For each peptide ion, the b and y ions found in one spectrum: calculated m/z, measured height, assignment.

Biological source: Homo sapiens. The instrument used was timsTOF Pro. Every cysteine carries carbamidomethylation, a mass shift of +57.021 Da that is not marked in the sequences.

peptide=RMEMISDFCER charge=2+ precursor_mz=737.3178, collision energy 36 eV
417.191|79 [b3]
611.261|100 [y4]
748.348|76 [b6]
863.375|69 [b7]
926.404|45 [y7]
1010.443|18 [b8]
1057.444|15 [y8]
1186.487|48 [y9]

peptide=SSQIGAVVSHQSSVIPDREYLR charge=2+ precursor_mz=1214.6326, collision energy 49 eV
303.130|80 [b3]
451.266|100 [y3]
643.341|65 [b7]
736.410|73 [y5]
1160.642|55 [y9]

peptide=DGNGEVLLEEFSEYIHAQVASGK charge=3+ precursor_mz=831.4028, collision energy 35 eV
291.166|49 [y3]
344.120|38 [b4]
473.163|12 [b5]
537.291|10 [y10++]
572.231|52 [b6]
601.812|29 [y11++]
685.315|71 [b7]
718.862|100 [y13++]
797.426|39 [y8]
798.399|24 [b8]
847.905|73 [y15++]
904.447|35 [y16++]
960.989|61 [y17++]
1010.523|56 [y18++]
1073.574|10 [y10]
1075.044|32 [y19++]
1160.576|38 [y21++]

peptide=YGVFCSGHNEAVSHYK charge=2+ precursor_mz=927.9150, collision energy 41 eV
310.176|95 [y2]
447.235|47 [y3]
534.267|100 [y4]
627.260|95 [b5]
633.336|71 [y5]
704.373|17 [y6]
771.313|40 [b7]
833.415|22 [y7]
908.372|40 [b8]
947.458|90 [y8]
1022.415|17 [b9]
1151.458|17 [b10]
1228.571|40 [y11]
1321.563|66 [b12]
1388.601|36 [y12]
1408.595|40 [b13]

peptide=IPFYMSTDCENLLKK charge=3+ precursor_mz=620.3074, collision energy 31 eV
275.208|33 [y2]
452.750|89 [y7++]
510.263|90 [y8++]
521.276|55 [b4]
560.787|64 [y9++]
604.303|40 [y10++]
615.419|34 [y5]
744.461|45 [y6]
751.355|100 [y12++]
824.889|70 [y13++]
873.415|45 [y14++]
904.492|11 [y7]
1019.519|12 [y8]
1115.454|43 [b9]
1207.599|64 [y10]
1244.496|11 [b10]

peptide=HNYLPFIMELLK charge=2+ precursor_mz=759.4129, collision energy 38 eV
252.109|27 [b2]
260.197|42 [y2]
373.281|39 [y3]
415.172|95 [b3]
502.324|52 [y4]
528.257|100 [b4]
625.309|26 [b5]
633.364|14 [y5]
746.448|28 [y6]
772.378|48 [b6]
885.462|33 [b7]
893.516|23 [y7]
990.569|31 [y8]
1016.502|11 [b8]
1103.653|35 [y9]
1145.545|20 [b9]
1258.629|11 [b10]
1266.717|12 [y10]
1371.713|21 [b11]
1380.760|23 [y11]

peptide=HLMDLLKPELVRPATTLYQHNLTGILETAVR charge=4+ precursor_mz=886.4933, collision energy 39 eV
251.150|31 [b2]
382.191|27 [b3]
446.272|75 [y4]
497.218|43 [b4]
575.315|13 [y5]
593.843|41 [y11++]
610.302|11 [b5]
662.373|100 [y12++]
688.399|58 [y6]
723.386|35 [b6]
801.483|66 [y7]
807.934|23 [y14++]
851.481|11 [b7]
858.504|46 [y8]
914.999|22 [y16++]
959.552|79 [y9]
965.053|60 [b17++]
1046.585|69 [b18++]
1049.568|11 [y19++]
1072.636|33 [y10]
1110.614|74 [b19++]
1233.695|49 [y22++]
1346.743|27 [y24++]

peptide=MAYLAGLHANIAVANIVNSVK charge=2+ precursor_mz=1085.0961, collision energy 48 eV
333.213|100 [y3]
366.148|96 [b3]
447.256|67 [y4]
479.232|88 [b4]
546.325|100 [y5]
607.291|77 [b6]
659.409|31 [y6]
720.375|36 [b7]
844.489|72 [y8]
857.434|13 [b8]
943.557|55 [y9]
1014.594|73 [y10]
1155.598|44 [b11]
1226.635|13 [b12]
1241.721|41 [y12]
1510.783|13 [b15]